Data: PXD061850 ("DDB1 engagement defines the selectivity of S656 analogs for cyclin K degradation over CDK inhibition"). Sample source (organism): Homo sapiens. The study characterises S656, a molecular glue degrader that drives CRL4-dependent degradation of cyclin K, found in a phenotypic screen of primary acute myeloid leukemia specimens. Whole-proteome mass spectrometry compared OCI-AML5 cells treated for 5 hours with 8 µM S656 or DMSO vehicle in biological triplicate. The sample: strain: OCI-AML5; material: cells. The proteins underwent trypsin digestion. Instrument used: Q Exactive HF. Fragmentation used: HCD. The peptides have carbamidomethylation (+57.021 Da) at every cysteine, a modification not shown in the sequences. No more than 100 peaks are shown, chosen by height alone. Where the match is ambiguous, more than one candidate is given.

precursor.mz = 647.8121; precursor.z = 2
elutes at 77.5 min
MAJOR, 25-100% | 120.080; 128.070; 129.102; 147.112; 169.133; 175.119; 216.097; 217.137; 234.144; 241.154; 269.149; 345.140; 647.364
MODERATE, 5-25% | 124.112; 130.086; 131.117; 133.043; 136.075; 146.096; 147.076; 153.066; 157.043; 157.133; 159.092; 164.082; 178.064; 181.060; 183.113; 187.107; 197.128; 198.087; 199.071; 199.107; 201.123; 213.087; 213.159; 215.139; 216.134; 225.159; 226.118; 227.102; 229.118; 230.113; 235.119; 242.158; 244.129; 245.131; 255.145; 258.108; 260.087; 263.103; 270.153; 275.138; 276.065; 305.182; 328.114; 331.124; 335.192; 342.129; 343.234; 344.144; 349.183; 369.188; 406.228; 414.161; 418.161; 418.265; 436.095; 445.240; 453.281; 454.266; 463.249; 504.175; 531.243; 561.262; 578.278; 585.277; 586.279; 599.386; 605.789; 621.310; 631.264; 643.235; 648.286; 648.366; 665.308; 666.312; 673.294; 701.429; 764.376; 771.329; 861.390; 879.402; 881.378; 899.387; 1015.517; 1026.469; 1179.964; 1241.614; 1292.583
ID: [Delta:H(2)C(2)]-LEFDVSDGATSK (very likely, 85%)
Calculated monoisotopic mass: 1293.6089 Da
Bonds covered: 10 of 11
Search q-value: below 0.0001
Source protein: Transforming acidic coiled-coil-containing protein 3 (TACC3, Q9Y6A5)
Location: 338-349
Precursor neutral mass: 1293.610 Da
Peaks accounted for: imm(F) 120.080, y1-H2O 129.102, y1-NH3 130.086, y1 147.112, y2-H2O 216.134, internal GAT 230.113, y2 234.144, a2 241.154, a2 iso1 242.158, internal SDG 260.087, b2 269.149, b2 iso1 270.153, internal SDGA 331.124, y3 335.192, internal DGAT 345.140, y4 406.228, y5-H2O 445.240, y5 463.249, b4 531.243, y6 578.278, y7 665.308, y7 iso1 666.312, y8 764.376, y9-H2O 861.390, y9 879.402, y10 1026.469